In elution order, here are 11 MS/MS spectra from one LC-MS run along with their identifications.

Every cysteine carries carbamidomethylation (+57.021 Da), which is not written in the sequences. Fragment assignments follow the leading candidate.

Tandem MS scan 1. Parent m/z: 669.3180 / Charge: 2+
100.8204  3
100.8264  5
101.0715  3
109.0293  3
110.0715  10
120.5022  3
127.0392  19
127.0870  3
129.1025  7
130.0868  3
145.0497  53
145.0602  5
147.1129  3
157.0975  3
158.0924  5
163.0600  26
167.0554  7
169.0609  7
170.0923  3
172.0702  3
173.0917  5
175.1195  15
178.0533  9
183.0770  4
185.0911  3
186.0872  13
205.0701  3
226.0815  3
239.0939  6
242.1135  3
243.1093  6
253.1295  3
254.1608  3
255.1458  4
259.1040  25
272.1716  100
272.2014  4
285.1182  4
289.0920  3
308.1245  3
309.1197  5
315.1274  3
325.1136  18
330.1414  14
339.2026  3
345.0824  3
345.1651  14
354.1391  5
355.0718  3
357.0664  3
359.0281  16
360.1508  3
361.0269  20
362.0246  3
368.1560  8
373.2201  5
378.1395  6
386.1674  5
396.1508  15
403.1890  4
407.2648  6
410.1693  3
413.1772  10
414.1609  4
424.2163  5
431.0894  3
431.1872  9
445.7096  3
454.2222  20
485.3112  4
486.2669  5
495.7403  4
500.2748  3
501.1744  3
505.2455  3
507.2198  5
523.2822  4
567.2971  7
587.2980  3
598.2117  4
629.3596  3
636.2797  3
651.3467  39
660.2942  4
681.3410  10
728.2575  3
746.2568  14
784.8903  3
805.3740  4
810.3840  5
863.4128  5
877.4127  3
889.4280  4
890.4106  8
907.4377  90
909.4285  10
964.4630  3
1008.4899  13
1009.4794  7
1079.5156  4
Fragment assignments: H immonium 110.0715; b2 145.0602; y1-NH3 158.0924; int. GN 172.0702; int. AT 173.0917; y1 175.1195; int. NA 186.0872; int. GNA 243.1093; y2-H2O 254.1608; y2-NH3 255.1458; b3 259.1040; y2 272.1716; b4 330.1414; y3 373.2201; b5-H2O 413.1772; b5-NH3 414.1609; b5 431.1872; y8-NH3++ 445.7096; y8++ 454.2222; y9-H2O++ 495.7403; y5 567.2971; y6 681.3410; y7 810.3840; y8-H2O 889.4280; y8-NH3 890.4106; y8 907.4377; y9 1008.4899; y10 1079.5156
Best match: SGNATPENGHTPR (0.99)

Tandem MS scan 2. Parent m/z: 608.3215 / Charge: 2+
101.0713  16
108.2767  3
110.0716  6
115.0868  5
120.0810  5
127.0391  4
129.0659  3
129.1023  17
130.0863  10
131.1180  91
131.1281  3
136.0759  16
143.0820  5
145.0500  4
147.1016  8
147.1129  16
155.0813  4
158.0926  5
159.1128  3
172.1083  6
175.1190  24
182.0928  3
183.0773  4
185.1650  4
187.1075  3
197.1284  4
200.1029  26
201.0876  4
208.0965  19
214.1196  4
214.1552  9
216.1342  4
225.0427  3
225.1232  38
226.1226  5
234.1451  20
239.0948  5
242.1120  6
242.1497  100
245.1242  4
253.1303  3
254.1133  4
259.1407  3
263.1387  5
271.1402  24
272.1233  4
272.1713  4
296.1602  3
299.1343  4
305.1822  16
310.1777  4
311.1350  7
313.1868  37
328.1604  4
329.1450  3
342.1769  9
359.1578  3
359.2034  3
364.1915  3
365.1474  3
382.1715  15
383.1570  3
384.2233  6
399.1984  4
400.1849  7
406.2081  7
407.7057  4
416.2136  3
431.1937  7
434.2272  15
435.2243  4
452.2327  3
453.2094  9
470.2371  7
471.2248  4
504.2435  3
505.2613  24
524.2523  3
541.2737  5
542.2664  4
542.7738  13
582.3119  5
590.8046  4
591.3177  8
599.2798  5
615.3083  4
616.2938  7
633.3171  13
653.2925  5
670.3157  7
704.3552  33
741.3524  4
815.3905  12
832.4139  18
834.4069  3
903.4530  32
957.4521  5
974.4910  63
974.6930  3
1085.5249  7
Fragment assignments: Q immonium 101.0713; int. AA-CO 115.0868; y1-H2O 129.1023; y1-NH3 130.0863; int. AA 143.0820; y1 147.1129; int. QA-CO 172.1083; int. AE-H2O 183.0773; int. QA 200.1029; int. AE 201.0876; a2 214.1552; y2-H2O 216.1342; b2-NH3 225.1232; y2 234.1451; b2 242.1497; int. AEA-H2O 254.1133; int. QAA 271.1402; int. AEA 272.1233; b3-NH3 296.1602; y3 305.1822; int. QAE-H2O 311.1350; b3 313.1868; int. QAQ 328.1604; int. QAE 329.1450; int. AAQA 342.1769; int. AEAS 359.1578; b4 384.2233; int. QAAQ 399.1984; int. AQAE 400.1849; y8-H2O++ 407.7057; y4-H2O 416.2136; y4 434.2272; y9++ 452.2327; y5 505.2613; y11-H2O++ 542.7738; y6-H2O 615.3083; y6-NH3 616.2938; y6 633.3171; y7 704.3552; y8-NH3 815.3905; y8 832.4139; y9 903.4530; y10 974.4910; y11-NH3 1085.5249
Best match: LQAAQAQAEASK (0.99)

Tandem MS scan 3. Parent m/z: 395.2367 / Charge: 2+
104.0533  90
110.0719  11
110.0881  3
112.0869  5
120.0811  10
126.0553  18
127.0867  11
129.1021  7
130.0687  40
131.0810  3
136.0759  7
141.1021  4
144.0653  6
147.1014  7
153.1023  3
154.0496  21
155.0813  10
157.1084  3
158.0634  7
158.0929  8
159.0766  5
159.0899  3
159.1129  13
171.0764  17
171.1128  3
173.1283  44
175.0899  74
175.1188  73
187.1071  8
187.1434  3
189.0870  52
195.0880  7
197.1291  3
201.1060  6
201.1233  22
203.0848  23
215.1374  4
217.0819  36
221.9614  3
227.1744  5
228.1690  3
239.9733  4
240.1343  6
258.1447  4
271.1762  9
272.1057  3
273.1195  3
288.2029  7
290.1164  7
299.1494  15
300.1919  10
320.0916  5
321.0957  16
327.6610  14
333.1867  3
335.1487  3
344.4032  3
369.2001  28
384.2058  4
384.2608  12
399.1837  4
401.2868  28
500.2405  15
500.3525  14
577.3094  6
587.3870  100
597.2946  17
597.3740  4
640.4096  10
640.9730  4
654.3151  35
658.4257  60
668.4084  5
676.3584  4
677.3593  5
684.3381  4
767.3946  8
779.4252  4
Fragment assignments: M immonium 104.0533; R-NH3 immonium 112.0869; int. AS-CO 131.0810; y1-H2O 157.1084; y1-NH3 158.0929; int. AS 159.0766; int. SV-CO 159.1129; a2 175.0899; y1 175.1188; int. SV 187.1071; b2 203.0848; int. LL 227.1744; int. ASV-H2O 240.1343; int. ASV 258.1447; y2-NH3 271.1762; b3-H2O 272.1057; y2 288.2029; b3 290.1164; int. SVL 300.1919; y3-NH3 384.2608; y3 401.2868; y4 500.3525; y5 587.3870; y6-H2O 640.4096; y6 658.4257
Best match: MASVLLR (0.99)
Likely also present: SELSIGPMGHR/3 at m/z 395.20, with b2 217.0819; y3 369.2001; y4 500.2405; y5 597.2946; y6 654.3151; y7 767.3946

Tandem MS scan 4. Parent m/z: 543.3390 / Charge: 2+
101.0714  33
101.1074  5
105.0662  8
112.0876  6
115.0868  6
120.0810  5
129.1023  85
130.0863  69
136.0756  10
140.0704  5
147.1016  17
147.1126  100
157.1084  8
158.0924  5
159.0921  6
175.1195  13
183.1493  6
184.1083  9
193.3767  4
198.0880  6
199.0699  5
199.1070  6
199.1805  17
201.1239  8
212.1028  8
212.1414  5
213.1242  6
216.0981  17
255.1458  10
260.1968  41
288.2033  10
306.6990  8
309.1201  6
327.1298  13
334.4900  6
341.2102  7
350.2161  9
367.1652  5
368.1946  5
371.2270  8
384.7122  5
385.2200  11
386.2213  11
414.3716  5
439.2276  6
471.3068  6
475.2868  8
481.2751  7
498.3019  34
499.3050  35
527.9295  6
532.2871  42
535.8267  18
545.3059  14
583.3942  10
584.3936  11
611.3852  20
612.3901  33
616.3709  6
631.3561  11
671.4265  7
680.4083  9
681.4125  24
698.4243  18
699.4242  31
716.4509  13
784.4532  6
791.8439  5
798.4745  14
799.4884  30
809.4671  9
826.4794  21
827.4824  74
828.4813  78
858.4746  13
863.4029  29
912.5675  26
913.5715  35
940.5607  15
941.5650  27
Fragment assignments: Q immonium 101.0714; K immonium 101.1074; R-NH3 immonium 112.0876; y1-H2O 129.1023; y1-NH3 130.0863; y1 147.1126; y2 260.1968; b3-NH3 368.1946; y3-NH3 371.2270; b3 385.2200; y4 475.2868; b4-NH3 481.2751; b4 498.3019; a5 583.3942; b5 611.3852; b6-H2O 680.4083; b6 698.4243; b7 826.4794
Best match: RVELLSQLK (0.99)

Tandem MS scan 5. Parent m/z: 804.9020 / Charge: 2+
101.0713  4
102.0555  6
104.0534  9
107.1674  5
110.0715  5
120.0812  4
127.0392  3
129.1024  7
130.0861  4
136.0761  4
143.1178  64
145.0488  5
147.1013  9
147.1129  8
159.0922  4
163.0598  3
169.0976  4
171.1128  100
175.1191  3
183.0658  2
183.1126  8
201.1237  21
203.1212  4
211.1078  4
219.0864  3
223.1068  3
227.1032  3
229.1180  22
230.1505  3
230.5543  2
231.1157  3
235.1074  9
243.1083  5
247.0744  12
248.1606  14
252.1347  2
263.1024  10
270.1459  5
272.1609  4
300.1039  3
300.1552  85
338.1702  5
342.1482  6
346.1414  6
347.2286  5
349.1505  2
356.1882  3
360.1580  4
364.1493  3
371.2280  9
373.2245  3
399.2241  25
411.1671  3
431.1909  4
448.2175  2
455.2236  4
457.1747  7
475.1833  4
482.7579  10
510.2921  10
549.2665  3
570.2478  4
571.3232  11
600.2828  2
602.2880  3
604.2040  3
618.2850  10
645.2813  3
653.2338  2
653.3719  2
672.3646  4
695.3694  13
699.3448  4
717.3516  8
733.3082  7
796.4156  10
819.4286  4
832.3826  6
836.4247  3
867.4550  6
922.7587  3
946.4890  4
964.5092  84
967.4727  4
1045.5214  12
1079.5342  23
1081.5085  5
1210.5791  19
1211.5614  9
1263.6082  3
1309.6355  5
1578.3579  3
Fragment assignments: Q immonium 101.0713; E immonium 102.0555; M immonium 104.0534; y1-H2O 129.1024; y1-NH3 130.0861; Y immonium 136.0761; a2 143.1178; y1 147.1129; int. PA 169.0976; b2 171.1128; int. VT-H2O 183.1126; int. VT 201.1237; int. VM-CO 203.1212; int. VE-H2O 211.1078; int. VE 229.1180; y2-H2O 230.1505; int. VM 231.1157; int. MD 247.0744; y2 248.1606; int. PAT-H2O 252.1347; int. PAT 270.1459; a3 272.1609; b3 300.1552; int. EVM-H2O 342.1482; int. VMD 346.1414; y3 347.2286; int. GQY 349.1505; int. EVM 360.1580; a4 371.2280; b4 399.2241; int. GQYV 448.2175; int. PATGQ 455.2236; int. EVMD 475.1833; y9++ 482.7579; y4 510.2921; int. PATGQY 618.2850; y6 695.3694; y7 796.4156; y8 867.4550; y9-H2O 946.4890; y9 964.5092; y10 1079.5342; y11 1210.5791; y12 1309.6355
Best match: AVEVMDPATGQYVTK (0.99)

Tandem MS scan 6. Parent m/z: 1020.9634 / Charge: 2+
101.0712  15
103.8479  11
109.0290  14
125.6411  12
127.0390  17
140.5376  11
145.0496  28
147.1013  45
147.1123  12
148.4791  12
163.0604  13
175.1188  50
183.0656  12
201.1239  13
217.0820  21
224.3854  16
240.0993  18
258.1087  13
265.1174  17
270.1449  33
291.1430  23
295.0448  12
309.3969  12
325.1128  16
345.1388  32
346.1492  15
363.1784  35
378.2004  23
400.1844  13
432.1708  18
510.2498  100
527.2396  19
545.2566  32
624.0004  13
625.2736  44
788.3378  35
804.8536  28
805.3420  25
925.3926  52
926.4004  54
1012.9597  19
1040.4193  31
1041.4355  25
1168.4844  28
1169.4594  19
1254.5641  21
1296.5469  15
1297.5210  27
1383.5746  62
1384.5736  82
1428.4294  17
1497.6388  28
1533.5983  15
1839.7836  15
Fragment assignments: Q immonium 101.0712; y1 175.1188; b2 201.1239; int. SE 217.0820; int. EQ-H2O 240.0993; int. EQ 258.1087; b3-H2O 270.1449; int. SEQ 345.1388; y3-NH3 346.1492; y3 363.1784; int. SSEQ 432.1708; y4 510.2498; b5-H2O 527.2396; b5 545.2566; y5 625.2736; y6 788.3378; y7 925.3926; y7 iso1 926.4004; y8 1040.4193; y9 1168.4844; y10 1296.5469; y11 1383.5746; y11 iso1 1384.5736
Best match: LSSEQLSQQDHYDFGMR (0.99)

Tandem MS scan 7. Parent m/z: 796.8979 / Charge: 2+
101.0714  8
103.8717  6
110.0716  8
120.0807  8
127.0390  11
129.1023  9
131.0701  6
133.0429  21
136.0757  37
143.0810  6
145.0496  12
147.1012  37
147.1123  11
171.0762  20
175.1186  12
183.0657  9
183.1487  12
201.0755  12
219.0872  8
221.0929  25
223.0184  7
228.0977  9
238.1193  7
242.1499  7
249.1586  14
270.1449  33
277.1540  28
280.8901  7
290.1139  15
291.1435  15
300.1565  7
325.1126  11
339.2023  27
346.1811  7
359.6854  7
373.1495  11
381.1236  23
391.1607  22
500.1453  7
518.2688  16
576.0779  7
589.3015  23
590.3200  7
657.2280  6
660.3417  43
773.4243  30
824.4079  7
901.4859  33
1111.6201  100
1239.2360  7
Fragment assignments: Q immonium 101.0714; C(cam) immonium 133.0429; Y immonium 136.0757; int. AA 143.0810; y1 175.1186; b2 221.0929; int. LQ 242.1499; int. PLQ 339.2023; y3 346.1811; b3 381.1236; y5 518.2688; y6 589.3015; y7 660.3417; y8 773.4243; y9 901.4859; y11 1111.6201
Best match: YGCTPLQLAAATGNR (0.99)

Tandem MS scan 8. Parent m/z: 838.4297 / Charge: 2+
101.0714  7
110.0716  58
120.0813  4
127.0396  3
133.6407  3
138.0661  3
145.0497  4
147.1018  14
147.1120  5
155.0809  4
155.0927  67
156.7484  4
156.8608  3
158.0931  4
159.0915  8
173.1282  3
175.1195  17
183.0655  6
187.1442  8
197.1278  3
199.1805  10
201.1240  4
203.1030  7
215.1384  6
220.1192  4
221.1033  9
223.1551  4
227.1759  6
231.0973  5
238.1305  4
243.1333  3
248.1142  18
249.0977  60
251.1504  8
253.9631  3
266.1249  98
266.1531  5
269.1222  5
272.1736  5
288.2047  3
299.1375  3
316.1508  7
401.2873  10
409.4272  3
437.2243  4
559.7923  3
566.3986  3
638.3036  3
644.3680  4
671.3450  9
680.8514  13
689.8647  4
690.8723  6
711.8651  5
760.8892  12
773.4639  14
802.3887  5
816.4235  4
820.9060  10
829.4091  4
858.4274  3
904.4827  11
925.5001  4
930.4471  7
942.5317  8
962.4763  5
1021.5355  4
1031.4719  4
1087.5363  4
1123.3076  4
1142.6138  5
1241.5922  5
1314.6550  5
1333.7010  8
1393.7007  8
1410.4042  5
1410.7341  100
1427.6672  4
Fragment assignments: Q immonium 101.0714; H immonium 110.0716; int. PG 155.0809; y1-NH3 158.0931; y1 175.1195; int. LI-CO 199.1805; int. LI 227.1759; a2 238.1305; b2-H2O 248.1142; b2-NH3 249.0977; b2 266.1249; int. PGN 269.1222; y2 288.2047; y3 401.2873; y5 644.3680; y14-H2O++ 760.8892; y8-NH3 925.5001; y8 942.5317; y10 1142.6138; y13-NH3 1393.7007; y13 1410.7341
Best match: HQPGNAEQAVQDLIR (0.99)

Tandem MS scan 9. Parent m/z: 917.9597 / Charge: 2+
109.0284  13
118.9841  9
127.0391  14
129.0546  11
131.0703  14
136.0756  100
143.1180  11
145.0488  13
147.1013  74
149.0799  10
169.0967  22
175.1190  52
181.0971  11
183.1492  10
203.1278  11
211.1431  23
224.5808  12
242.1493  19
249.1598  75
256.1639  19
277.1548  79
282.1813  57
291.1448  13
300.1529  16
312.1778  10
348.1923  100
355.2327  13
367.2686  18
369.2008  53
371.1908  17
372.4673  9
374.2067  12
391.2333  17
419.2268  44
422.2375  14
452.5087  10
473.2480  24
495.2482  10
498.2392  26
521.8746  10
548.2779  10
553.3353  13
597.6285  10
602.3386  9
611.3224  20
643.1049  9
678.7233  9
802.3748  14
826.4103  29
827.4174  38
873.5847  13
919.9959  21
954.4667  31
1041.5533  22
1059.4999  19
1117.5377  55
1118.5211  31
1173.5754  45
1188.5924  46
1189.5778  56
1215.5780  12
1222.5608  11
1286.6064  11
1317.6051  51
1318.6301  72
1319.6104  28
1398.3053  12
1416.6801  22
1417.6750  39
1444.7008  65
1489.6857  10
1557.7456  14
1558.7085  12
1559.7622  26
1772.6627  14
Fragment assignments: Y immonium 136.0756; y1 175.1190; int. QL 242.1493; a2 249.1598; int. LAA 256.1639; b2 277.1548; int. AVE 300.1529; y2 312.1778; b3 348.1923; int. LAAV 355.2327; y3 369.2008; int. QLE 371.1908; a4 391.2333; b4 419.2268; y4 498.2392; y5 611.3224; y7 826.4103; y15-H2O++ 827.4174; y8 954.4667; y9 1117.5377; y10 1188.5924; y11 1317.6051; y12 1416.6801
Best match: YLAAVEAYQSQLEGHR (0.99)

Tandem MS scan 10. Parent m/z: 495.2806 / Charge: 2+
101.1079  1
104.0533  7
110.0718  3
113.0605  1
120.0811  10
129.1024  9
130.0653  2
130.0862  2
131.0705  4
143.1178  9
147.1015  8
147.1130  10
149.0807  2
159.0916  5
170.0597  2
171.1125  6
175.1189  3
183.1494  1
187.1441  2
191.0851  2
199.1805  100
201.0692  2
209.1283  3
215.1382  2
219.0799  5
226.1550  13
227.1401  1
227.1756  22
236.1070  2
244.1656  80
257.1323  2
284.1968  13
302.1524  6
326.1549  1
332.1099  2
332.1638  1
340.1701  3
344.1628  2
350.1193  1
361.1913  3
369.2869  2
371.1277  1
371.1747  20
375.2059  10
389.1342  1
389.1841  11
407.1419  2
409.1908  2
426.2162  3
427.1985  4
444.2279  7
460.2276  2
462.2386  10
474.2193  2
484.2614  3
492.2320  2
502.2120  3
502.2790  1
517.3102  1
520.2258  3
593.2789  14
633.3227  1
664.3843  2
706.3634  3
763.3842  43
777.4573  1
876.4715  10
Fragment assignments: K immonium 101.1079; M immonium 104.0533; y1-H2O 129.1024; y1-NH3 130.0862; int. LG-CO 143.1178; y1 147.1130; int. LG 171.1125; int. MS-CO 191.0851; a2 199.1805; int. MS-H2O 201.0692; int. MS 219.0799; y2-H2O 226.1550; y2-NH3 227.1401; b2 227.1756; y2 244.1656; b3 284.1968; int. GIM 302.1524; int. MSM-H2O 332.1099; int. IMS 332.1638; int. MSM 350.1193; y3 375.2059; int. GIMS 389.1841; y4-H2O 444.2279; y4 462.2386; y5 593.2789; y6 706.3634; y7 763.3842; y8 876.4715
Best match: LLGIMSMPK (0.99)

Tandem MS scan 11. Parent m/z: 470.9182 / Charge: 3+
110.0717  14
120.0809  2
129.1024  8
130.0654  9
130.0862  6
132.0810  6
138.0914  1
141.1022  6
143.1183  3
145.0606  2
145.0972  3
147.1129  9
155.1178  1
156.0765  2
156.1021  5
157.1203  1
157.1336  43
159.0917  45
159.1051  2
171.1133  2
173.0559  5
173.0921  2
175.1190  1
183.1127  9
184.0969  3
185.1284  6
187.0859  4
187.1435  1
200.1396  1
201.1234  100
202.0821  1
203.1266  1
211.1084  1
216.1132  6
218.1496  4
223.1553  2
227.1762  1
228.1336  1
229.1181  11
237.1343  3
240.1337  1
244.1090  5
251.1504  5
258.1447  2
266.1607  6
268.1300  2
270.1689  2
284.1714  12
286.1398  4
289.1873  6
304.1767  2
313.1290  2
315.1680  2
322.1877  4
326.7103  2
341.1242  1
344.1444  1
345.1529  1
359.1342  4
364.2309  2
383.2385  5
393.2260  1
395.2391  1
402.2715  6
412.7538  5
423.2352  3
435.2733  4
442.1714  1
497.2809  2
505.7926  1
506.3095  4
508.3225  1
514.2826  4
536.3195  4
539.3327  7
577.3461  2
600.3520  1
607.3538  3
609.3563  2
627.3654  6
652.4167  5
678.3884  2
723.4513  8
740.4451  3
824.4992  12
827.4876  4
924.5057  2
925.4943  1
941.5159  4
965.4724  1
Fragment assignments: H immonium 110.0717; y1-H2O 129.1024; y1-NH3 130.0862; int. DG-CO 145.0606; y3++ 145.0972; y1 147.1129; W immonium 159.0917; int. DG 173.0559; int. TA 173.0921; y2-H2O 200.1396; a2 201.1234; b2-H2O 211.1084; int. GW-CO 216.1132; y2 218.1496; int. LH-CO 223.1553; b2 229.1181; int. GW 244.1090; int. LH 251.1504; y5++ 270.1689; int. LDG 286.1398; y3 289.1873; int. ALH 322.1877; y6++ 326.7103; b3 344.1444; int. GWT 345.1529; int. DGW 359.1342; int. HLAA 393.2260; y4 402.2715; y8++ 412.7538; int. TALH 423.2352; int. ALHL 435.2733; y9-NH3++ 497.2809; y9++ 505.7926; y5 539.3327; y6 652.4167; y7 723.4513; y8 824.4992
Best match: DLDGWTALHLAAK (0.99)
Likely also present: AIDGLNSLLMVHK/3 at m/z 470.93, with b2 185.1284; y2 284.1714; y3 383.2385; y4 514.2826; y5 627.3654; y6 740.4451

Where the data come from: The sample was obtained from Chlamydomonas reinhardtii. Cilia isolated by pH shock deciliation and sucrose gradient; RIPA lysis, acetone precipitation, reduction/alkylation, trypsin digestion in SDC; nano-LC C18 (EASY-nLC1200) on Q Exactive HF-X, DDA top 20 HCD; label-free quantification. Experimental condition: strain: 21gr (CC-1690, mt+); genotype: wild type; material: cilia. Enzymatic digestion was performed using trypsin. Fragmentation type: HCD.